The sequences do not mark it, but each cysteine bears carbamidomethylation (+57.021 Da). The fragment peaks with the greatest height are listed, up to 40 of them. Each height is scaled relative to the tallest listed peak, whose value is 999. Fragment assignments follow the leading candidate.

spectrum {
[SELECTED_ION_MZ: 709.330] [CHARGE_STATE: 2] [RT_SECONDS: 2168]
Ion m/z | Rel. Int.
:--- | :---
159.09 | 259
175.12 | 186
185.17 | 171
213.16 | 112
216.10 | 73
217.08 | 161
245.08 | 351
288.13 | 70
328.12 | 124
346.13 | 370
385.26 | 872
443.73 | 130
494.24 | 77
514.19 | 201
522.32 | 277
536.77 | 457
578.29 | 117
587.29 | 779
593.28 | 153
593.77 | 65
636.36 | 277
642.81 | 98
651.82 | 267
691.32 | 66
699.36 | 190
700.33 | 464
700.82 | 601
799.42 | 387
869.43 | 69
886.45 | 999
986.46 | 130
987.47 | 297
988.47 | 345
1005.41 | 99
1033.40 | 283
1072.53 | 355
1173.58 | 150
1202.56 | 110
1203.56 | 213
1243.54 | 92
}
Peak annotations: 175.12: y(1) +R | 385.26: y(3) +PI | 522.32: y(4) +H | 636.36: y(5) +N | 799.42: y(6) +Y | 886.45: y(7) +S | 443.73: y(7)^2+ | 1072.53: y(8) +W | 536.77: y(8)^2+ | 1173.58: y(9) +T | 587.29: y(9)^2+ | 651.82: y(10)^2+ +E | 245.08: b(2) +DE | 346.13: b(3) +T | 1033.40: b(8) | 1243.54: b(10) +PI | 869.43: y(7)-17 | 578.29: y(9)-18^2+ | 642.81: y(10)-18^2+ | 328.12: b(3)-18 | 514.19: b(4)-18 | 217.08: a(2) | 1005.41: a(8) | 700.33: precursor-18^2+ | 700.82: precursor-17^2+ | 288.13: TW internal | 159.09: W immonium
Ranked matches: {"DETWSYNHPIR": "99%"}
Calculated mass: 1416.6422 Da
Protein match: NAD kinase (NADK, O95544)
Location: 29-39
Observed mass: 1416.645 Da
Order not shown by the fragments: P9-I10

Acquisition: The sample was obtained from Homo sapiens. Fragmentation was carried out by HCD.